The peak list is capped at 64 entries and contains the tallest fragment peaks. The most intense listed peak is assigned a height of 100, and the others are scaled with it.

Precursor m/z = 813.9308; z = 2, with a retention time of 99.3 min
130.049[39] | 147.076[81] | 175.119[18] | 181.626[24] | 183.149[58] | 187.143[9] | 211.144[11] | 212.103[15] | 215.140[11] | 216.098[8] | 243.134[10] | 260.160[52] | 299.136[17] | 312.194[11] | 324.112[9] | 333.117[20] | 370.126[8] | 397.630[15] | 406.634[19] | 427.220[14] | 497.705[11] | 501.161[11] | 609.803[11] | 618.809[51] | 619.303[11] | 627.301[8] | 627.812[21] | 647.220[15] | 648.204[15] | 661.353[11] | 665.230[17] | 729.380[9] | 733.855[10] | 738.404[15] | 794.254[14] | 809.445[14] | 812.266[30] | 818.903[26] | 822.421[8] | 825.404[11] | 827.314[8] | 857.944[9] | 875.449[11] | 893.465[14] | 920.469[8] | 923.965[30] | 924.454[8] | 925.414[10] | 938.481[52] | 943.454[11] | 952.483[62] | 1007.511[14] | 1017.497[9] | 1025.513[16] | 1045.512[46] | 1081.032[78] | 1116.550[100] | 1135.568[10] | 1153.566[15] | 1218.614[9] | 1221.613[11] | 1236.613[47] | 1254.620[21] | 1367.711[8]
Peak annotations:
147.076 y1
260.160 y2
1218.614 y11
211.144 b2
312.194 b3
738.404 b7
809.445 b8
938.481 b9
1025.513 b10
1153.566 b11
1254.620 b12
1367.711 b13
130.049 y1-17
243.134 y2-17
920.469 b9-18
1007.511 b10-18
1135.568 b11-18
1236.613 b12-18
183.149 a2
427.220 internal PTLD
627.301 internal PTLDAE
Suggested sequence: LPTPTLDAESQTLLQ
Conf.: almost certain, 99%
Mass error: -2.6 ppm
Bonds covered: 11 of 14
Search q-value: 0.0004
Peptide ends: one end was not made by the enzyme
Residues whose order the peaks leave open: L1-P2, T5-D7

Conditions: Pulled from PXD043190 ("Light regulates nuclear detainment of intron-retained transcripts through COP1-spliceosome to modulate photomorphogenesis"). The sample material stems from Arabidopsis thaliana. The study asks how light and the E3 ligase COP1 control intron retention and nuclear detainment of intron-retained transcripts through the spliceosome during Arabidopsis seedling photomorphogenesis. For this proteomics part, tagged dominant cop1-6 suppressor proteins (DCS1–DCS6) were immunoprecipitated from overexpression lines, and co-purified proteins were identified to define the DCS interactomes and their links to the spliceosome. Sample conditions: genotype: DCS2 overexpression (YFP tag); treatment: immunoprecipitation bait DCS2 (YFP tag). Proteins were proteolysed with trypsin. Peptides were fragmented with HCD and the spectra were recorded on Orbitrap Fusion.